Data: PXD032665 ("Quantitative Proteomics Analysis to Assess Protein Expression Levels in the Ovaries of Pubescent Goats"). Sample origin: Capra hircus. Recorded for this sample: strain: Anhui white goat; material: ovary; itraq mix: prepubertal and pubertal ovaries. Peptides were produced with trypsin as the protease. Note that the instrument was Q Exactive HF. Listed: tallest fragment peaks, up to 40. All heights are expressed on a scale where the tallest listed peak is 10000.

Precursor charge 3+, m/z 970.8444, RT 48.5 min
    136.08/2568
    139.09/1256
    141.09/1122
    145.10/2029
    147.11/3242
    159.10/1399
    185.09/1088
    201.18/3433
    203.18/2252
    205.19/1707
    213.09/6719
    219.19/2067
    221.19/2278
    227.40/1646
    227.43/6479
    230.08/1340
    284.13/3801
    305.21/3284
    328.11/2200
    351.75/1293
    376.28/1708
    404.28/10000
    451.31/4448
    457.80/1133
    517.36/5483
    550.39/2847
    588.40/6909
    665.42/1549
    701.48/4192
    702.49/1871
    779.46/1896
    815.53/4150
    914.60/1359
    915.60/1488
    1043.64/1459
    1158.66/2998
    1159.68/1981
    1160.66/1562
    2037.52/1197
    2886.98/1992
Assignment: (+304.21)-VIAINVEDPDAANYNDINDVK(+304.21), 0.99
Chemical formula: C113[13C]14H204N32[15N]2O43 | Precursor mass error: -4.1 ppm | Explained intensity: 64% | Backbone bonds with an ion: 12 of 20
Assigned peaks: 404.28 = b1; 588.40 = b3; 213.09 = int(DP); 517.36 = b2; 451.31 = y1; 701.48 = b4; 815.53 = b5; 284.13 = int(PDA); 305.21 = tag ion; 1158.66 = b8; 550.39 = y2; 136.08 = immonium Y; 328.11 = int(DPD); 779.46 = y4; 376.28 = a1; 665.42 = y3; 915.60 = b6 13C; 1043.64 = b7; 914.60 = b6; 230.08 = int(ND); 185.09 = int(DP-CO)